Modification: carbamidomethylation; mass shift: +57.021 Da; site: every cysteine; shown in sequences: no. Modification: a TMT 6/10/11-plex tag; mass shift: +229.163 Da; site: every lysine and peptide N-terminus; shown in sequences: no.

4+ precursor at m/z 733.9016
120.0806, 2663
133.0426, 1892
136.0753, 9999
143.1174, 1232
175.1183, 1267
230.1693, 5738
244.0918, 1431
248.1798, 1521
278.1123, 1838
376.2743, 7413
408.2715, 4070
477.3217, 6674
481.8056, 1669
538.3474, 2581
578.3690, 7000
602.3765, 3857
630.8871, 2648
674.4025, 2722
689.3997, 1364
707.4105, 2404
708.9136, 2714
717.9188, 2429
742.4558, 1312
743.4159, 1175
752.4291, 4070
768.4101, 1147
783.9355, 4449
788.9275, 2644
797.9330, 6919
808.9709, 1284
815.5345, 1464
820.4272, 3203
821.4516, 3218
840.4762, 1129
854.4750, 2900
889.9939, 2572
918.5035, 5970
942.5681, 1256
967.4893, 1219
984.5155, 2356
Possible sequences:
  IKDFLQGSSCIAGIYNETTK | high
Modifications: only the fixed ones
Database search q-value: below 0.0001
Protein: Desmoplakin (Dsp, E9Q557)
Taxon: Mus musculus
Precursor neutral mass: 2931.577 Da
Peak annotations:
ion	m/z
y1	376.2743
y2	477.3217
y3	578.3690
y4	707.4105
y5	821.4516
y6	984.5155
b3	815.5345
b3 2+	408.2715
b4 2+	481.8056
b5 2+	538.3474
b6 2+	602.3765
b7 2+	630.8871
b8 2+	674.4025
b9 2+	717.9188
b10 2+	797.9330
b11 2+	854.4750
b12 2+	889.9939
b13 2+	918.5035
y4-H2O	689.3997
y6-NH3	967.4893
b9-H2O 2+	708.9136
b10-H2O 2+	788.9275
internal NE	244.0918
internal YN	278.1123
imm F	120.0806
imm C(cam)	133.0426
imm Y	136.0753
whole tag	230.1693

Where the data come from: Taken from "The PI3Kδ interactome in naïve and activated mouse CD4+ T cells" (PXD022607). This sample is of Mus musculus origin. Recorded for this sample: material: CD4+ T cell blasts; extract: streptavidin affinity purification; mixed: p110δ-AviTag vs control pull-down, unstimulated vs TCR-stimulated. Digestion enzyme: trypsin. How were the spectra acquired? On Q Exactive Plus, using HCD.